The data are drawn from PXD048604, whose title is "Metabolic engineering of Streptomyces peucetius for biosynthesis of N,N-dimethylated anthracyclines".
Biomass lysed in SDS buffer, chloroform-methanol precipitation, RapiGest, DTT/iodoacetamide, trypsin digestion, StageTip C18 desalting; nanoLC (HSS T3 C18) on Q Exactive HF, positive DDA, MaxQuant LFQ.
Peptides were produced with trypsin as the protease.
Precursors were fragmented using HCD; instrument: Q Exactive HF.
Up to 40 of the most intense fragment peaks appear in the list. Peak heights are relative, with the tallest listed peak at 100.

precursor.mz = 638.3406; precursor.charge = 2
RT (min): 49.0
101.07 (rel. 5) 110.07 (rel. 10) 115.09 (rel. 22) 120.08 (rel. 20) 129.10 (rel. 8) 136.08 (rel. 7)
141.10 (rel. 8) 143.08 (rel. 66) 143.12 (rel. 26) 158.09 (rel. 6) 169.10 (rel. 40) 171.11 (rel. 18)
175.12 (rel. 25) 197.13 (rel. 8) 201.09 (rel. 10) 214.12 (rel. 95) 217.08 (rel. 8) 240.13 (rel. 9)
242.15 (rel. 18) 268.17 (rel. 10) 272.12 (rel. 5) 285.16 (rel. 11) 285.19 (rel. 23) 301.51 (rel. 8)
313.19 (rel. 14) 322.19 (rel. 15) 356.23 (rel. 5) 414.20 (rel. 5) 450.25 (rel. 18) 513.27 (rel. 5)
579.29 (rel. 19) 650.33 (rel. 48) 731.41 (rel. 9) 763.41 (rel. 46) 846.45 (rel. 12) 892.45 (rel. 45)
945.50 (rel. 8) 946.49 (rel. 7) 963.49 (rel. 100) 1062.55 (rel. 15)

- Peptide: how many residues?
  Peptide length = 12 residues.

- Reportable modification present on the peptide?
  No modification to report.

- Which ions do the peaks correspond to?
  175.12 (y1), 322.19 (y2), 450.25 (y3), 579.29 (y4), 650.33 (y5), 763.41 (y6), 892.45 (y7), 963.49 (y8), 1062.55 (y9), 143.08 (b2), 214.12 (b3), 313.19 (b4), 513.27 (b6), 158.09 (y1-NH3), 115.09 (a2), 285.19 (a4), 143.12 (int(AV-CO)), 171.11 (int(AV)), 201.09 (int(AE)), 242.15 (int(AAV)), 101.07 (Q immonium), 120.08 (F immonium)

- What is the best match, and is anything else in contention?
  #1 AAAVAELAEQFR	almost certain

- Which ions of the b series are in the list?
  b2, b3, b4 and b6.

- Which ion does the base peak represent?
  Ion: y8. m/z: 963.49. Corresponds to the last 8 residues (AELAEQFR), charge 1+.